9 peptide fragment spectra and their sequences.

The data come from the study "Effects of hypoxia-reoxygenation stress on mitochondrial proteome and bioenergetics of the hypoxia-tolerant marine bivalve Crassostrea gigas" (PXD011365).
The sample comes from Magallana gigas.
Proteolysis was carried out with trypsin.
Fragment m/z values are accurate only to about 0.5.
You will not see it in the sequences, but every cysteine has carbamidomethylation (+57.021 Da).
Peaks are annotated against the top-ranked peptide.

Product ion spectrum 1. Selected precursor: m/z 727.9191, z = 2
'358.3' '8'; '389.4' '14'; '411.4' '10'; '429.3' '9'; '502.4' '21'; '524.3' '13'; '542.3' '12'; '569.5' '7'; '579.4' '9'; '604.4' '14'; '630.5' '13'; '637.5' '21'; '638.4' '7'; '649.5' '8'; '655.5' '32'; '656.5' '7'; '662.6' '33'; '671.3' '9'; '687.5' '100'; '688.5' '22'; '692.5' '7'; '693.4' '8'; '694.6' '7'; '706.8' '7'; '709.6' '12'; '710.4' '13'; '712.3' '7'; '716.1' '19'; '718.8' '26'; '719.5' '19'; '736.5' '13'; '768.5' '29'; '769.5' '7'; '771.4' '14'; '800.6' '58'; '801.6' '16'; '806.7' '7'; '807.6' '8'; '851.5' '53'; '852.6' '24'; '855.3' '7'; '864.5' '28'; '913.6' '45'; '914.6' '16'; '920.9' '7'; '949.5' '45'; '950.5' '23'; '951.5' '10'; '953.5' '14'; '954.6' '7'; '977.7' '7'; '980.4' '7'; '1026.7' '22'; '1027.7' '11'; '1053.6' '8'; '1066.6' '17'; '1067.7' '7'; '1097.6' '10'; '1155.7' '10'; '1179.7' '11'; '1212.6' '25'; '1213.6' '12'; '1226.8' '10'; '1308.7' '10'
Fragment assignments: 389.4 = y3; 502.4 = y4; 630.5 = y5; 687.5 = y6; 800.6 = y7; 913.6 = y8; 1026.7 = y9; 1155.7 = y10; 1226.8 = y11; 662.6 = y12 2+; 429.3 = b4; 542.3 = b5; 655.5 = b6; 768.5 = b7; 953.5 = b9; 1066.6 = b10; 1179.7 = b11; 1308.7 = b12; 569.5 = y10-H2O 2+; 524.3 = b5-H2O; 637.5 = b6-H2O; 807.6 = b8-H2O; 638.4 = b6-H2O 13C; 656.5 = b6 13C; 688.5 = y6 13C; 769.5 = b7 13C; 801.6 = y7 13C; 914.6 = y8 13C; 954.6 = b9 13C; 1027.7 = y9 13C; 1067.7 = b10 13C
Peptide matches: {"MPAELLLGQLLEK": "99%"}
PTMs: none; Residues whose order the peaks leave open: none

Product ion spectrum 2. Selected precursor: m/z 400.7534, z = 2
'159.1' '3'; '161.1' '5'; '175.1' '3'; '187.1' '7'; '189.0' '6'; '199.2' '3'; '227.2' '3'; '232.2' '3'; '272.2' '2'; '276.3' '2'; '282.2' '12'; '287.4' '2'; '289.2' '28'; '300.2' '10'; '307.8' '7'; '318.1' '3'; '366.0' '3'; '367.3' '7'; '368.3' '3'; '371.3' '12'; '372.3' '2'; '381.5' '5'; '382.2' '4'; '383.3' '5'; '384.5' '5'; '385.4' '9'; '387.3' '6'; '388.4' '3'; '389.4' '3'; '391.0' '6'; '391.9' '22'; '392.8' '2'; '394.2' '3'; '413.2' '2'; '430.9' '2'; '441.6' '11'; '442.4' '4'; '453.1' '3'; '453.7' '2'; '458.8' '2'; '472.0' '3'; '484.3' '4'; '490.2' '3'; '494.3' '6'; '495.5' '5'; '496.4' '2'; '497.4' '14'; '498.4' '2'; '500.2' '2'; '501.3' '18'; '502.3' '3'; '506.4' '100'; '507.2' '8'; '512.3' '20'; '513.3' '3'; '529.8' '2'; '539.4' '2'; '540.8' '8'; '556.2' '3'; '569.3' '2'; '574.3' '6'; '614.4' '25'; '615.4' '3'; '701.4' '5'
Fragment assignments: 175.1 = y1; 232.2 = y2; 289.2 = y3; 501.3 = y5; 614.4 = y6; 701.4 = y7; 187.1 = b2; 300.2 = b3; 512.3 = b5; 569.3 = b6; 282.2 = b3-H2O; 494.3 = b5-H2O; 159.1 = a2; 391.9 = parent-H2O 2+; 502.3 = y5 13C; 513.3 = b5 13C; 615.4 = y6 13C
Peptide matches: {"VSLVLGGR": "99%"}
PTMs: none; Residues whose order the peaks leave open: V4-L5

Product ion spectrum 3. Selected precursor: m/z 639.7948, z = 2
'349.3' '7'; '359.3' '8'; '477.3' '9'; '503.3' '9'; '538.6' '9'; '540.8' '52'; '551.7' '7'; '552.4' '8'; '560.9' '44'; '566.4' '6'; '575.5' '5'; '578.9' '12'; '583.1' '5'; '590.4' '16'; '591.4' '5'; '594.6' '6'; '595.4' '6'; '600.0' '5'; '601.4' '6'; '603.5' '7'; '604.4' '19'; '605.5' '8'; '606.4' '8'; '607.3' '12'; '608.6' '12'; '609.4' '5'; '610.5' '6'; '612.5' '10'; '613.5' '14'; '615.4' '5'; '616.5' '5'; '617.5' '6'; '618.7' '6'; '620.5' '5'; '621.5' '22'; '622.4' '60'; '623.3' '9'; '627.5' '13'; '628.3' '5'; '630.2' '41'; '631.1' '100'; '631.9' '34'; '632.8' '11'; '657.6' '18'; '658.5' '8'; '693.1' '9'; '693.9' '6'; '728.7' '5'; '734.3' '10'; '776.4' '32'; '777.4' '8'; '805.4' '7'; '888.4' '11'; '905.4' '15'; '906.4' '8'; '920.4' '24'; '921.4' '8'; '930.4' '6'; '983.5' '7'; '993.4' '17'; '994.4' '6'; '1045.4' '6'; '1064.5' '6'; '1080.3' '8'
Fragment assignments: 349.3 = y3; 477.3 = y4; 590.4 = y5; 776.4 = y7; 905.4 = y8; 560.9 = y10 2+; 503.3 = b5; 930.4 = b9; 1045.4 = b10; 888.4 = y8-NH3; 631.1 = parent-H2O 2+; 591.4 = y5 13C; 777.4 = y7 13C; 906.4 = y8 13C
Peptide matches: {"SASQEGELQDSK": "99%"}
PTMs: none; Residues whose order the peaks leave open: S1-A2, S3-Q4, G6-E7, S11-K12

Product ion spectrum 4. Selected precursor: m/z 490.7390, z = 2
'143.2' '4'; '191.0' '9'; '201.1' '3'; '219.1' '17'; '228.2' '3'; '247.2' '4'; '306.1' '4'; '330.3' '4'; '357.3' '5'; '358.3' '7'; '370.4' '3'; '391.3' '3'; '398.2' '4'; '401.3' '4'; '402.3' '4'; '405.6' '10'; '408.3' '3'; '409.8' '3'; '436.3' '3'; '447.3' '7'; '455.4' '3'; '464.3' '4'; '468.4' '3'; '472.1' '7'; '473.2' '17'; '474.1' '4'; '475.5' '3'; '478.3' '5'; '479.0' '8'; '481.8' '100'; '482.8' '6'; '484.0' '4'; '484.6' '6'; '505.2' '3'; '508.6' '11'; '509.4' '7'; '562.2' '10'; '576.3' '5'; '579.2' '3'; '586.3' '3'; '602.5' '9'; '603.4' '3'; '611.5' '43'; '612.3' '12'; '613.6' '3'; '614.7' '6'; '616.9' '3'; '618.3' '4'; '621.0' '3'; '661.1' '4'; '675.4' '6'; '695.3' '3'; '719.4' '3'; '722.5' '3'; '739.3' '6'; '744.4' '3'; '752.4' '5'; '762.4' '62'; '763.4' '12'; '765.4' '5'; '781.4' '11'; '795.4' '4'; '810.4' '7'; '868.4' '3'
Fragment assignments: 562.2 = y5; 675.4 = y6; 762.4 = y7; 219.1 = b2; 306.1 = b3; 744.4 = y7-H2O; 201.1 = b2-H2O; 401.3 = b4-H2O; 191.0 = a2; 481.8 = parent-H2O 2+; 763.4 = y7 13C
Peptide matches: {"SMSLDSVNK": "99%"}
PTMs: none; Source protein: Novel STAND NTPase 3 domain-containing protein (A0A8W8JQM0); Residues whose order the peaks leave open: S1-M2, D5-K9

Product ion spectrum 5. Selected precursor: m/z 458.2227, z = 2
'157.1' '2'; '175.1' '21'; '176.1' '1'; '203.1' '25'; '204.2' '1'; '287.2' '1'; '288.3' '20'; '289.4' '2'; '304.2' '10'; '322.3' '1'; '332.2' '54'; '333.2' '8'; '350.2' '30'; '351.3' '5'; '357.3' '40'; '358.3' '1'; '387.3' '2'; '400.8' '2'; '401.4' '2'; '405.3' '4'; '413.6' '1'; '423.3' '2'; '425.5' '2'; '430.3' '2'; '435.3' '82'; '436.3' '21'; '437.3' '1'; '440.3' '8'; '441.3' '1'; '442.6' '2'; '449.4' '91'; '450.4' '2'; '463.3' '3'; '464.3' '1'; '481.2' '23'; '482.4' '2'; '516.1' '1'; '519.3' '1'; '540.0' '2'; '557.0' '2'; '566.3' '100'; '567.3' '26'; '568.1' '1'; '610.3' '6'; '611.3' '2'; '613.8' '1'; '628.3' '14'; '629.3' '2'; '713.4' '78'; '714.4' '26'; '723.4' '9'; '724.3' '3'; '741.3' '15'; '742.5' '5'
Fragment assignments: 288.3 = y2; 435.3 = y3; 566.3 = y4; 713.4 = y5; 357.3 = y5 2+; 400.8 = y6 2+; 203.1 = b2; 350.2 = b3; 481.2 = b4; 628.3 = b5; 741.3 = b6; 332.2 = b3-H2O; 463.3 = b4-H2O; 610.3 = b5-H2O; 723.4 = b6-H2O; 175.1 = a2 or y1; 449.4 = parent-H2O 2+; 351.3 = b3 13C; 436.3 = y3 13C; 482.4 = b4 13C; 567.3 = y4 13C; 629.3 = b5 13C; 714.4 = y5 13C; 724.3 = b6-H2O 13C; 742.5 = b6 13C
Peptide matches: {"DSFMFIR": "99%"}
PTMs: none; Residues whose order the peaks leave open: none

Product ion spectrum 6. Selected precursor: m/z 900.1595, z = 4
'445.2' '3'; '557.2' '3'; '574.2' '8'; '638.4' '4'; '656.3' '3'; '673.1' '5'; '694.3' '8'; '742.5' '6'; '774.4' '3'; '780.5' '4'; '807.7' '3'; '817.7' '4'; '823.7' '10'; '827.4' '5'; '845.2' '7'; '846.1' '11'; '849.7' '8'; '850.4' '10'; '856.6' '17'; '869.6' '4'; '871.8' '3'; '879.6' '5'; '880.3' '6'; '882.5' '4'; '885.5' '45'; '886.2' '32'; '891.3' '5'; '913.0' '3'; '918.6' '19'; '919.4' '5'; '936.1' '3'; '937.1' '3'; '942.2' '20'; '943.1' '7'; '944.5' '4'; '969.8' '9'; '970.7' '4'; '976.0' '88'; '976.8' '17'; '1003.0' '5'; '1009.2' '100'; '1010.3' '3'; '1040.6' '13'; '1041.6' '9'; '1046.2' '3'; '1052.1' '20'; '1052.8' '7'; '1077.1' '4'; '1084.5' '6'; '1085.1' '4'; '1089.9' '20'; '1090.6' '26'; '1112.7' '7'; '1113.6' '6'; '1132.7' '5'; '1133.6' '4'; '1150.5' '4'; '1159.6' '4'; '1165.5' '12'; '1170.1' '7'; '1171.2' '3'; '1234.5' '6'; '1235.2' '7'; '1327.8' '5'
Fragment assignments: 1150.5 = y10; 1040.6 = y19 2+; 694.3 = y19 3+; 1170.1 = y22 2+; 1234.5 = y23 2+; 823.7 = y23 3+; 885.5 = y25 3+; 918.6 = y26 3+; 942.2 = y27 3+; 976.0 = y28 3+; 1009.2 = y29 3+; 1052.1 = y30 3+; 1089.9 = y31 3+; 445.2 = b4; 574.2 = b5; 774.4 = b7; 845.2 = b8; 827.4 = b8-H2O; 850.4 = b25 3+ or y24-H2O 3+
Peptide matches: {"DSQNEVTAVSVEDGSPSQGHTQGHTETPEPVYSK": "90%"}
PTMs: none; Source protein: Enterin neuropeptide (CGI_10023096, K1R0I1); Residues whose order the peaks leave open: D1-Q3, S10-V11, D13-S15, P16-H24, T25-K34

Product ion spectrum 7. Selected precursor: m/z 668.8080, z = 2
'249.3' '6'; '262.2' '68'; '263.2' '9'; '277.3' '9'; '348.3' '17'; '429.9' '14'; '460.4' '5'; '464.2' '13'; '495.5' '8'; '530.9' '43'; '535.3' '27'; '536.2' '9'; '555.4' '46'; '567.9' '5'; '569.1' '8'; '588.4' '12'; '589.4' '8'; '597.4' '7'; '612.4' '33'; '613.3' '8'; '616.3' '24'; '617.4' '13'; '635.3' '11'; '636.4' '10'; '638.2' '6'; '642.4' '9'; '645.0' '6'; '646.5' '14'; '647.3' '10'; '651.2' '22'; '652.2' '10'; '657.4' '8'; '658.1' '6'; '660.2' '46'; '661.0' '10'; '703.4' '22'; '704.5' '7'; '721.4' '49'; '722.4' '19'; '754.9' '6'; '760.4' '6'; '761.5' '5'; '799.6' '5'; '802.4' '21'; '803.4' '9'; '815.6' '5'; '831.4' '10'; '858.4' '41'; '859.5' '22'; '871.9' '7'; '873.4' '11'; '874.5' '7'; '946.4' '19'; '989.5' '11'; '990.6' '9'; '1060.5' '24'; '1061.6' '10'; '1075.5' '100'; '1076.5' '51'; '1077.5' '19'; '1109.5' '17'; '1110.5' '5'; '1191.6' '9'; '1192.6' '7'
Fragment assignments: 262.2 = y2; 464.2 = y4; 535.3 = y5; 721.4 = y6; 858.4 = y7; 429.9 = y7 2+; 989.5 = y8; 495.5 = y8 2+; 1060.5 = y9; 530.9 = y9 2+; 612.4 = y10 2+; 348.3 = b3; 616.3 = b5; 802.4 = b6; 873.4 = b7; 1075.5 = b9; 249.3 = a2; 660.2 = parent-H2O 2+; 536.2 = y5 13C; 617.4 = b5 13C; 722.4 = y6 13C; 803.4 = b6 13C; 859.5 = y7 13C; 874.5 = b7 13C; 1061.6 = y9 13C; 1076.5 = b9 13C
Peptide matches: {"IYAMHWASDSR": "99%"}
PTMs: none; Source protein: Guanine nucleotide-binding protein subunit beta (CGI_10019080, K1PWZ3); Residues whose order the peaks leave open: S8-D9, S10-R11

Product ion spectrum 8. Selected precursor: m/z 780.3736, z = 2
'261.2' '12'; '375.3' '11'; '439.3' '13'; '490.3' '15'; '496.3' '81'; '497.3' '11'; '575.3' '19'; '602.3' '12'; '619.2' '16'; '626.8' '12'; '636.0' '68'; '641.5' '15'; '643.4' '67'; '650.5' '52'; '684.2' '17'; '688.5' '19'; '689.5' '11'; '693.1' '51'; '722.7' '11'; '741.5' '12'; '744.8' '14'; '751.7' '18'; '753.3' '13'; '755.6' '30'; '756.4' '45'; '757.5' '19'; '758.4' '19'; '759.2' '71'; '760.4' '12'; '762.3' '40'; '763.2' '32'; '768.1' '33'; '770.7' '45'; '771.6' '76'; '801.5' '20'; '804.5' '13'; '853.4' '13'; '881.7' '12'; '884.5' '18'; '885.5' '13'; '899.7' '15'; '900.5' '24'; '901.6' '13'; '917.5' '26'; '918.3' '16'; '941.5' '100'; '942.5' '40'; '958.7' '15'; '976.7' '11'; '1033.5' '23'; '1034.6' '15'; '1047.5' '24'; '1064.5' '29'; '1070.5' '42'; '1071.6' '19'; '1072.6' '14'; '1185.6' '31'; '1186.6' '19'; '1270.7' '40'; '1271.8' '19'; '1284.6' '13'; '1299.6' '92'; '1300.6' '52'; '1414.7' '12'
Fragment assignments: 439.3 = y3; 496.3 = y4; 643.4 = y5; 756.4 = y6; 884.5 = y7; 941.5 = y8; 1070.5 = y9; 1185.6 = y10; 1299.6 = y11; 650.5 = y11 2+; 261.2 = b2; 375.3 = b3; 490.3 = b4; 619.2 = b5; 804.5 = b7; 917.5 = b8; 1064.5 = b9; 1284.6 = b11; 602.3 = b5-NH3; 900.5 = b8-NH3; 1047.5 = b9-NH3; 771.6 = parent-H2O 2+; 497.3 = y4 13C; 757.5 = y6 13C; 885.5 = y7 13C; 901.6 = b8-NH3 13C; 918.3 = b8 13C; 942.5 = y8 13C; 1071.6 = y9 13C; 1186.6 = y10 13C; 1300.6 = y11 13C
Peptide matches: {"FINDEGQLFGYEK": "99%"}
PTMs: none; Residues whose order the peaks leave open: F1-I2, E12-K13

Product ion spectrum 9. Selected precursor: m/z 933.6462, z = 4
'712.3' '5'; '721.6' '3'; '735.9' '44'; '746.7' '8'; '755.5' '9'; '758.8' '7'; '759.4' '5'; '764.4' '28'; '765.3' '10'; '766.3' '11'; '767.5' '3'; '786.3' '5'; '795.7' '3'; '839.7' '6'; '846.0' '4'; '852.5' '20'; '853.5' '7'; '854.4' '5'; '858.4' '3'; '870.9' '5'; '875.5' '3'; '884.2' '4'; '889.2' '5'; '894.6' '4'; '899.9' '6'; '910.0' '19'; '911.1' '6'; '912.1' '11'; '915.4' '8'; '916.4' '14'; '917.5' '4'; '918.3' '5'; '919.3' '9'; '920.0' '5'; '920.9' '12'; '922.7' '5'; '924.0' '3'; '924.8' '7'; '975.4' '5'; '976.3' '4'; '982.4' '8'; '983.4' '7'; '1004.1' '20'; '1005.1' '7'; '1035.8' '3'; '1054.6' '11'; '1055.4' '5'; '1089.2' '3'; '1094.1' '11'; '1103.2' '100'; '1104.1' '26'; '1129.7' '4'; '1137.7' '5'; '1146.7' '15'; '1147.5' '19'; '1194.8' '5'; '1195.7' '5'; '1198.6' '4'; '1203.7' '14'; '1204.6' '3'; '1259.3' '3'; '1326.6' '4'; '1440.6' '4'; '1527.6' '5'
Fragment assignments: 852.5 = y16 2+; 910.0 = y17 2+; 1004.1 = y19 2+; 1054.6 = y20 2+; 1103.2 = y21 2+; 735.9 = y21 3+; 1146.7 = y22 2+; 1203.7 = y23 2+; 766.3 = b6; 982.4 = b8; 1198.6 = b10; 1326.6 = b11; 1440.6 = b12; 1527.6 = b13; 764.4 = b13 2+; 1094.1 = y21-H2O 2+
Peptide matches: {"SEEKYESESEQNSPTGMDGPGVESTKDDGTQQER": "90%"}
PTMs: none; Residues whose order the peaks leave open: S1-E6, S7-E8, S9-E10, G16-M17, G19-R34